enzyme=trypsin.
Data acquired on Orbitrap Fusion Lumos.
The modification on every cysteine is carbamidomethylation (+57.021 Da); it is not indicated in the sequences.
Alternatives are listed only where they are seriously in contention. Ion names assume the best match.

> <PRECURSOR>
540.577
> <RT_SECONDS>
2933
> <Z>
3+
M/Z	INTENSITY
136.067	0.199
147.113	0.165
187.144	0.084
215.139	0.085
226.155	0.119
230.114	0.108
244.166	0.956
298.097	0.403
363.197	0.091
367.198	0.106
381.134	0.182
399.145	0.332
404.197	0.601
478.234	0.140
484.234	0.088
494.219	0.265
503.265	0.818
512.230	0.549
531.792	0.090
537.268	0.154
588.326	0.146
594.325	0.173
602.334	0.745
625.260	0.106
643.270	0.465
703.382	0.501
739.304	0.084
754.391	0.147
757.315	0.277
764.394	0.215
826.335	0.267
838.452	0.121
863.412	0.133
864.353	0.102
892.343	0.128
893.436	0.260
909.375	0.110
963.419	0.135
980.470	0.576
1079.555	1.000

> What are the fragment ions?
147.113 -> y1 +K, 244.166 -> y2 +P, 404.197 -> y3 +C, 503.265 -> y4 +V, 602.334 -> y5 +V, 703.382 -> y6 +T, 863.412 -> y7 +C, 298.097 -> b2 +CH, 399.145 -> b3 +T, 512.230 -> b4 +I, 643.270 -> b5 +M, 757.315 -> b6 +N, 226.155 -> y2-18, 381.134 -> b3-18, 494.219 -> b4-18, 625.260 -> b5-18, 739.304 -> b6-18, 484.234 -> a4, 187.144 -> int(TI-28), 215.139 -> int(TI)

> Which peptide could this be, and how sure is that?
CHTIMNCTVVCPK [secure]

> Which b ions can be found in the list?
b2, b3, b4, b5 and b6.